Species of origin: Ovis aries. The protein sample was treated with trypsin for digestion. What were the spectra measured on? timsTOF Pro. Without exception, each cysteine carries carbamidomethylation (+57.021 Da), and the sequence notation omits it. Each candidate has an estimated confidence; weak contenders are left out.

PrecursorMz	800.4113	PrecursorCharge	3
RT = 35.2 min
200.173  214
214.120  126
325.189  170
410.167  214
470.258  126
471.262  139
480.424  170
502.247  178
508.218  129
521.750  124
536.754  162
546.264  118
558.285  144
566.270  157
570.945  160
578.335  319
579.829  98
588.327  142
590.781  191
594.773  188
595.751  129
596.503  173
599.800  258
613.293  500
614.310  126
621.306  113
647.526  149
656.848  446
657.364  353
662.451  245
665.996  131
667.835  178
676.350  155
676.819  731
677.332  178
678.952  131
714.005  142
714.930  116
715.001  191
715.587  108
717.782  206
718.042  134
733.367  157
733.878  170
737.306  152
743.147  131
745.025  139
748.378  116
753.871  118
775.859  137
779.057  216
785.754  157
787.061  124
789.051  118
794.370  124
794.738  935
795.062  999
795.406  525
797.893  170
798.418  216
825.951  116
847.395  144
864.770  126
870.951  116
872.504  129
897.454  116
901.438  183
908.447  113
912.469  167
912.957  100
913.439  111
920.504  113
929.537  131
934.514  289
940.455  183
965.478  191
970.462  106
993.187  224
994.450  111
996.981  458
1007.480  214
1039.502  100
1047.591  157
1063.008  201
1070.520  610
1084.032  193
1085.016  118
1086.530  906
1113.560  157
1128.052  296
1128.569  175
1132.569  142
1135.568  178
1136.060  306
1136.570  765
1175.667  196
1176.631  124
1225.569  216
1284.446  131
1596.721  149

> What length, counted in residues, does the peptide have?
20 residues long.

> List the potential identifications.
KVNESTQNWHQLENIGNFIK [high]

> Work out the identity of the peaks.
- prec-NH3^3, 794.738
- y18^2, 1086.530
- y19^2 isotope, 1136.570
- b11^2, 676.819
- b18^2, 1070.520
- b17^2, 996.981
- y11^2, 656.848
- y5, 578.335
- y19^2, 1136.060
- y8, 934.514
- a2, 200.173
- b8, 901.438
- b3-NH3, 325.189
- b13^2, 797.893
- y15-H2O^2, 912.469
- b12^2, 733.367
- y9, 1047.591
- b5, 558.285
- y10^2, 588.327
- b4, 471.262
- y14^2, 870.951
- y15-NH3^2, 912.957

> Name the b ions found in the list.
b4, b5, b8, b11, b12, b13, b17 and b18.

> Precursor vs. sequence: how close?
The calculated m/z comes out at 800.4083, for an error of +3.8 ppm.